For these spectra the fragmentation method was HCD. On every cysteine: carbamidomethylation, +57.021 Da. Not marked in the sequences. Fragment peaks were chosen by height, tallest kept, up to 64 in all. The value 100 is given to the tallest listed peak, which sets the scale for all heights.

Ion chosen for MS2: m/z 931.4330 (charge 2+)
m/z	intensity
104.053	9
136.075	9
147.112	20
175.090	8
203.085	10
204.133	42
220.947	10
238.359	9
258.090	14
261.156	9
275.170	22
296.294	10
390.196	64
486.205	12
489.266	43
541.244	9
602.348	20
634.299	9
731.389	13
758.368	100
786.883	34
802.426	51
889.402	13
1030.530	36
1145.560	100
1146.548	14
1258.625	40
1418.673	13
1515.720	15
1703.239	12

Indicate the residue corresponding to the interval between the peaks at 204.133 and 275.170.
They sit 71.037 apart, and that matches alanine (A) (residue mass 71.037).

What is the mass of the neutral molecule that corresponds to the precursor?
The expression (m/z − 1.00728) × 2 evaluates to 1860.851 Da.

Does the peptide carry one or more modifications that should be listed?
No, none to report.

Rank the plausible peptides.
MASGPCLDDIAELVDAGK, 99%

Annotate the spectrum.
imm M = 104.053, y1 = 147.112, a2 = 175.090, b2 = 203.085, y2 = 204.133, internal PC = 258.090, y3 = 275.170, y4 = 390.196, y5 = 489.266, y6 = 602.348, y7 = 731.389, y14^2 = 758.368, y15^2 = 786.883, y8 = 802.426, y10 = 1030.530, y11 = 1145.560, y13 = 1418.673, y14 = 1515.720

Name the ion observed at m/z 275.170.
m/z 275.170: y3, the last 3 residues (AGK), charge 1+.